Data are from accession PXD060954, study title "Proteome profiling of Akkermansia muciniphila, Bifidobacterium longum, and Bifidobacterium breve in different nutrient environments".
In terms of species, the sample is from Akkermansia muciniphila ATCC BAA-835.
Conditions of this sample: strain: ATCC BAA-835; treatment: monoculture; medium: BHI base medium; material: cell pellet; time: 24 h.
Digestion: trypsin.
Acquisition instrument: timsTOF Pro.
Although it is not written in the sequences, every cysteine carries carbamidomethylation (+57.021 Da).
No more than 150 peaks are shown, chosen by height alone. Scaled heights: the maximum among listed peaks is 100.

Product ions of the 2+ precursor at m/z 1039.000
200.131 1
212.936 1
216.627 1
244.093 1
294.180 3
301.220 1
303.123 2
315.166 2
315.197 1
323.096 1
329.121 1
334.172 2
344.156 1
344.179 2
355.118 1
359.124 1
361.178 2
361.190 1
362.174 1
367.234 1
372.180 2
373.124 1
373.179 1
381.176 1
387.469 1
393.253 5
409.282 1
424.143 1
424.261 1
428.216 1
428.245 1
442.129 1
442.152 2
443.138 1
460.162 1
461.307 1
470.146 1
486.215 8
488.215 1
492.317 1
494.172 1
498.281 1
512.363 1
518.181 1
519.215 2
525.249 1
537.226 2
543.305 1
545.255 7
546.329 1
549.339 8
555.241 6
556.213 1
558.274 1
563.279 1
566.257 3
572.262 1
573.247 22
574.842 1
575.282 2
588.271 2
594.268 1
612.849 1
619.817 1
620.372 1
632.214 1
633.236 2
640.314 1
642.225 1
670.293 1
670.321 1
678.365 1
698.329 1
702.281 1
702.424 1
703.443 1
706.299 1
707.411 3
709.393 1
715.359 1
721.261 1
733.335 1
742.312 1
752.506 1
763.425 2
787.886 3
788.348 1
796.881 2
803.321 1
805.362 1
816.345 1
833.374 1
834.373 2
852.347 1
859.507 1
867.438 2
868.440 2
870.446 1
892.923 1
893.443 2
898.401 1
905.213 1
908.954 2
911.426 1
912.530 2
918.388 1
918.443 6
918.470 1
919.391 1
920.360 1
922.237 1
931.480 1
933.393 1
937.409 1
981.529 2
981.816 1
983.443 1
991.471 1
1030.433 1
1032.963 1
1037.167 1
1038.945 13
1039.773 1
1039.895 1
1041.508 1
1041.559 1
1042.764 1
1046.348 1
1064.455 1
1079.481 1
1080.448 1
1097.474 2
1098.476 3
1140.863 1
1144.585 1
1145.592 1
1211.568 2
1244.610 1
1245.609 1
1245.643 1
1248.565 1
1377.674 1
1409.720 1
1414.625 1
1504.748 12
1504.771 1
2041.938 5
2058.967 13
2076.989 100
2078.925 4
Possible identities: {"IEENSPYTYLCSAGVVFK": "99%"}
PTMs: only the fixed ones
Cleavages seen: 13 of 17
Measured neutral mass: 2075.985 Da
Order not shown by the fragments: I1-E3, T8-Y9, F17-K18
Labelled peaks:
- y2, 294.180
- y3, 393.253
- y4, 492.317
- y5, 549.339
- y6, 620.372
- y7, 707.411
- y8, 867.438
- y11, 1244.610
- y13, 1504.748
- b3, 372.180
- b4, 486.215
- b5, 573.247
- b6, 670.293
- b7, 833.374
- b9, 1097.474
- y14-NH3 2+, 787.886
- b5-H2O, 555.241
- b5-NH3, 556.213
- b7-NH3, 816.345
- b9-H2O, 1079.481
- b9-NH3, 1080.448
- a3, 344.179
- a5, 545.255
- p, 2076.989
- int SAGV, 315.166
- y8 iso1, 868.440
- y11 iso1, 1245.609